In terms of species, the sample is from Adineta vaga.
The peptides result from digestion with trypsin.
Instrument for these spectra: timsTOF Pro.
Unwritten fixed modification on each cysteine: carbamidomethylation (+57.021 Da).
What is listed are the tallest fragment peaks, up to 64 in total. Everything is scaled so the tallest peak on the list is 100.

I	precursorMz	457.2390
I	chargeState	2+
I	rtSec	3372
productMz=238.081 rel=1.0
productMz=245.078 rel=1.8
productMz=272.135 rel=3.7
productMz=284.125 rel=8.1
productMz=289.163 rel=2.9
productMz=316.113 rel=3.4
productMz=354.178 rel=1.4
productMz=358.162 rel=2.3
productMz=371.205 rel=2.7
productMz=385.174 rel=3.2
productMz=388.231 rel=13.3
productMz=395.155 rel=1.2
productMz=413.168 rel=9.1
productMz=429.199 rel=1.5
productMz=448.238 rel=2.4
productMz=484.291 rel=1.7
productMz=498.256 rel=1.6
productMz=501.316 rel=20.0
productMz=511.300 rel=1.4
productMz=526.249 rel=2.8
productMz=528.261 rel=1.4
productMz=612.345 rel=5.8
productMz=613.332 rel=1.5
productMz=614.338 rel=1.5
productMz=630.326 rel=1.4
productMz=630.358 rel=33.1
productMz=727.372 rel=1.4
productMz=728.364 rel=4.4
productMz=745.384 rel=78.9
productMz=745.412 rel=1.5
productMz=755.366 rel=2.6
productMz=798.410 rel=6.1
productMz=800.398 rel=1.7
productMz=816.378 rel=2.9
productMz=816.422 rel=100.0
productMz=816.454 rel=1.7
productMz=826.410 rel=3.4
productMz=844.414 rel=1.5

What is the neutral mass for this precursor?
From (m/z − 1.00728) × 2 we get 912.463 Da.

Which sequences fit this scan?
PADEIVNR (0.99)

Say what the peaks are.
245.078 int. DE, 272.135 y2-NH3+, 284.125 b3+, 289.163 y2+, 316.113 int. ADE, 358.162 int. DEI, 371.205 y3-NH3+, 385.174 a4+, 388.231 y3+, 395.155 b4-H2O+, 413.168 b4+, 429.199 int. ADEI, 448.238 prec-H2O++, 484.291 y4-NH3+, 498.256 a5+, 501.316 y4+, 526.249 b5+, 612.345 y5-H2O+, 613.332 y5-NH3+, 630.358 y5+, 727.372 y6-H2O+, 728.364 y6-NH3+, 745.384 y6+, 798.410 y7-H2O+, 816.422 y7+

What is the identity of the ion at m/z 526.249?
Ion b5+ is the peak at m/z 526.249: the first 5 residues (PADEI), charge 1+.

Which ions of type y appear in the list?
y2, y3, y4, y5, y6 and y7.